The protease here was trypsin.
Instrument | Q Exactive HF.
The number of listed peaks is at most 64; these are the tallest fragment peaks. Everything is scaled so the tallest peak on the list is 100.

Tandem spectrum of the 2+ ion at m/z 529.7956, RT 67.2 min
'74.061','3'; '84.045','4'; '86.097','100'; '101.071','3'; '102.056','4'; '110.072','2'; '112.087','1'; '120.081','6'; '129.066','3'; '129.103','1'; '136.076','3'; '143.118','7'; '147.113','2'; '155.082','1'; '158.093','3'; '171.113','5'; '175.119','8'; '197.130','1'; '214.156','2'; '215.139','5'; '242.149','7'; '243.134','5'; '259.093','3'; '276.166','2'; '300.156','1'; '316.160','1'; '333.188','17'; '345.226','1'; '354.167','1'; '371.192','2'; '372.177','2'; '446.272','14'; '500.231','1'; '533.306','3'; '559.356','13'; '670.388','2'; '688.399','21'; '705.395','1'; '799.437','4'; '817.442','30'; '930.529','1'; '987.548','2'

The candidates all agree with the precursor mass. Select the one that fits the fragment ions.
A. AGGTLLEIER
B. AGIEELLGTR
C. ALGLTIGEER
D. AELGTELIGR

B, peptide AGIEELLGTR. b and y ions that find a matching peak: 4 for A, 13 for B, 4 for C and 5 for D.

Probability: 0.99
Peak assignments: imm(L/I) = 86.097 | y7 = 817.442 | y6 = 688.399 | y3 = 333.188 | y4 = 446.272 | y5 = 559.356 | y1 = 175.119 | b3 = 242.149 | GI-CO internal = 143.118 | IE internal = 243.134 | GI internal = 171.113 | IE-CO internal = 215.139 | imm(E-H2O) = 84.045 | imm(E) = 102.056 | y7-H2O = 799.437 | imm(T) = 74.061 | a2 = 101.071 | EE internal = 259.093 | b2 = 129.066 | y1-NH3 = 158.093 | b4 = 371.192 | IEE internal = 372.177 | y2 = 276.166 | a3 = 214.156 | y9 = 987.548 | y6-H2O = 670.388 | y3-NH3 = 316.160 | b5 = 500.231 | IEE-H2O internal = 354.167 | GIE internal = 300.156 | y8 = 930.529 | imm(R-NH3) = 112.087